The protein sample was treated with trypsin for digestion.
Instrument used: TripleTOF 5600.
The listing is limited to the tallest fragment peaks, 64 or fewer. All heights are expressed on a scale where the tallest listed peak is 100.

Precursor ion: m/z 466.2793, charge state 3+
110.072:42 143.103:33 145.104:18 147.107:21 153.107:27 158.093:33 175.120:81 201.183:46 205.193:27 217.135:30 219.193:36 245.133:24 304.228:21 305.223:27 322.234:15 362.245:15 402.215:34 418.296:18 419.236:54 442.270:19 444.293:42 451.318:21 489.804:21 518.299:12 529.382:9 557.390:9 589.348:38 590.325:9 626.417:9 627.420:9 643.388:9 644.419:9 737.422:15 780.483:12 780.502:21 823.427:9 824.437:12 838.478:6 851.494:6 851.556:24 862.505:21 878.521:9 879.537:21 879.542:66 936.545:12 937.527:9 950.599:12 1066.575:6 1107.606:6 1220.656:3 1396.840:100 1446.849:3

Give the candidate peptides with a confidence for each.
(itraq8)-RLSFAVPFR
Estimated probability: 90%

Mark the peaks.
158.093 y1-NH3, 175.120 y1, 402.215 y3-NH3, 419.236 y3, 489.804 b6^2+, 518.299 y4, 589.348 y5, 862.505 b5-NH3, 879.537 b5, 936.545 y8, 1396.840 precursor

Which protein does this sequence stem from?
DNA-dependent protein kinase catalytic subunit (PRKDC, P78527), residues 891 to 899.

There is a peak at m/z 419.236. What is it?
Ion y3 is the peak at m/z 419.236: the last 3 residues (PFR), charge 1+.

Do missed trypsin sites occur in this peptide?
n = 1; after R1.

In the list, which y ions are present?
y1, y3, y4, y5 and y8.